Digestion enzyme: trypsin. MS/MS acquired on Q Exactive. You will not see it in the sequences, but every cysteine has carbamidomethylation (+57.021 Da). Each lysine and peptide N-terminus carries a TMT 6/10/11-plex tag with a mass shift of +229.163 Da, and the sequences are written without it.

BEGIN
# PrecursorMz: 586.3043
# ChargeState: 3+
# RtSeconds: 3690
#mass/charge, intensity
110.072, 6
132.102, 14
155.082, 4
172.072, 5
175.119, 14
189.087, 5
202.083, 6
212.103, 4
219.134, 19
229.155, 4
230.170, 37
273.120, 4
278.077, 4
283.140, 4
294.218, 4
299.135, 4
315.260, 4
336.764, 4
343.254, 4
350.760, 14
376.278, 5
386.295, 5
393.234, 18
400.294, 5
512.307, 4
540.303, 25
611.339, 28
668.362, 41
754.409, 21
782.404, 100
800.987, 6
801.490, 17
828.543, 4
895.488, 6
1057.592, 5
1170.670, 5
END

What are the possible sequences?
YFAGNLASGGAAGATSL [0.99]

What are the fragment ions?
y1 = 132.102; int. GN = 172.072; int. TS = 189.087; int. SGG = 202.083; y2 = 219.134; intact tag = 230.170; int. ASGG = 273.120; b1 = 393.234; a2 = 512.307; b2 = 540.303; b3 = 611.339; b4 = 668.362; a5 = 754.409; b5 = 782.404; b6 = 895.488

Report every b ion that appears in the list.
b1, b2, b3, b4, b5 and b6.

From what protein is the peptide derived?
ADP/ATP translocase (slc25a6, B0S730), residues 112 to 128 (not unique: other genes encoding it, 2).

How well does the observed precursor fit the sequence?
Theoretical m/z = 586.3071, thus error = -4.8 ppm.

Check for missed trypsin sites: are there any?
Count: 0.